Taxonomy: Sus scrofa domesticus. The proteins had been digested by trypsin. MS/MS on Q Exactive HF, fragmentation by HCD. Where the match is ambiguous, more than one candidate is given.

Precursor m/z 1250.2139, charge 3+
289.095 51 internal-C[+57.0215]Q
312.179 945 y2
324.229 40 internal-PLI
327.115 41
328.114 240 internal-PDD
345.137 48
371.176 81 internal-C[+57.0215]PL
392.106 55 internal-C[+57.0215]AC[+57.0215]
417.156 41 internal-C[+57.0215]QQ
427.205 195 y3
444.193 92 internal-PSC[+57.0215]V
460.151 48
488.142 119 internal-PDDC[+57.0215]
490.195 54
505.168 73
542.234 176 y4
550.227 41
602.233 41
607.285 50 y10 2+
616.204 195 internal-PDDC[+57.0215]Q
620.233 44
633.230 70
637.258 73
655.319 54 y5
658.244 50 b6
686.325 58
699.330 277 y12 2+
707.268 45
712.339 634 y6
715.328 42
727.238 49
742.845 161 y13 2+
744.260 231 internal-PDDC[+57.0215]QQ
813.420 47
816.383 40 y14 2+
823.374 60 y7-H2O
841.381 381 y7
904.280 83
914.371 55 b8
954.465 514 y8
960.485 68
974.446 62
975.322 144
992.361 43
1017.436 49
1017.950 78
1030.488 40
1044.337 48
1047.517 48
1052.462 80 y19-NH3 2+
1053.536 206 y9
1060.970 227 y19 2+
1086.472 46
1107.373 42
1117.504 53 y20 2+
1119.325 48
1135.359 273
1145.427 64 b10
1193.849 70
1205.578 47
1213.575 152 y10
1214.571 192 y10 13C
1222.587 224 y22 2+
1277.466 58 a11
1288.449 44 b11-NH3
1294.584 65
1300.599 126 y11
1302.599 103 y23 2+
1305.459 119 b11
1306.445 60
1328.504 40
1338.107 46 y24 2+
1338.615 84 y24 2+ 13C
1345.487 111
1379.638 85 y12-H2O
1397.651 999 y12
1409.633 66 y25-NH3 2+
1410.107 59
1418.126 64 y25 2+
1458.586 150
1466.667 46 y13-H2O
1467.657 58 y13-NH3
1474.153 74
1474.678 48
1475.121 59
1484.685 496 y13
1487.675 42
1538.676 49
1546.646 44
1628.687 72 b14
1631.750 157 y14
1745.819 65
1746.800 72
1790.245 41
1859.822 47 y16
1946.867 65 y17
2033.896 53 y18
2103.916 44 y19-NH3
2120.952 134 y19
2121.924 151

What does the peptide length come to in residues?
33 residues in total.

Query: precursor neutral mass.
Using (m/z − 1.00728) × 3, the mass is 3747.620 Da.

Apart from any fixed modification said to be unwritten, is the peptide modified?
Yes, record carbamidomethylation on C6, carbamidomethylation on C9, carbamidomethylation on C11 and carbamidomethylation on C24.

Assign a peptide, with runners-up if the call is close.
GLPDDC[+57.0215]QQC[+57.0215]AC[+57.0215]PLISSSNNFSPSC[+57.0215]VLEGLDDHR (prob. 0.99)

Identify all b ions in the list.
b6, b8, b10, b11 and b14.

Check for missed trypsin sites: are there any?
Zero missed sites.